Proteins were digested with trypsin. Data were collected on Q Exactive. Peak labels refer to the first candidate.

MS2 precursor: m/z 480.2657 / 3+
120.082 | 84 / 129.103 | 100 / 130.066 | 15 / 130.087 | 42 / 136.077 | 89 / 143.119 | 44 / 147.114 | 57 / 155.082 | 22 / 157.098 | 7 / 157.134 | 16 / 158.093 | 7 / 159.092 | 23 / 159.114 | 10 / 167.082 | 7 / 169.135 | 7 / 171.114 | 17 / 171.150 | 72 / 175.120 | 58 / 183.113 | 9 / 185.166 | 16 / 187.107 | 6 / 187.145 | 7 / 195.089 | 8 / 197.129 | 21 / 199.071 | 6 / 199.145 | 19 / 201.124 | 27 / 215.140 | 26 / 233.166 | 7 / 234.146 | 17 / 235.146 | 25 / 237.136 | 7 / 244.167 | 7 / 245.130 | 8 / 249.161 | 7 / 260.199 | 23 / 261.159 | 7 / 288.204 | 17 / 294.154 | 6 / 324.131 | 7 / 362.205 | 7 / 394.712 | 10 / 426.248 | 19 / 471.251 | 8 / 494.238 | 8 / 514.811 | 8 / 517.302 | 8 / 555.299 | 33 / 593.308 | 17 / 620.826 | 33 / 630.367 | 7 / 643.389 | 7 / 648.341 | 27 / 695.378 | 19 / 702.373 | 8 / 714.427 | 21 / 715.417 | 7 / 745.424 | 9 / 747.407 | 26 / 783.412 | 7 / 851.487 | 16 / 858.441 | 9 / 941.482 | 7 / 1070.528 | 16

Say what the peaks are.
147.114 -> y1, 260.199 -> y2, 517.302 -> y4, 648.341 -> y5, 747.407 -> y6, 941.482 -> y8, 471.251 -> y8 2+, 1070.528 -> y9, 620.826 -> y11 2+, 199.145 -> b2, 129.103 -> y1-H2O, 130.087 -> y1-NH3, 171.150 -> a2, 324.131 -> int. EGH

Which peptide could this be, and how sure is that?
VVGLEGHVMEQLK (99%)

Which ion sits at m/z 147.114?
The peak at m/z 147.114 is the ion y1, which here means the last residue (K), charge 1+.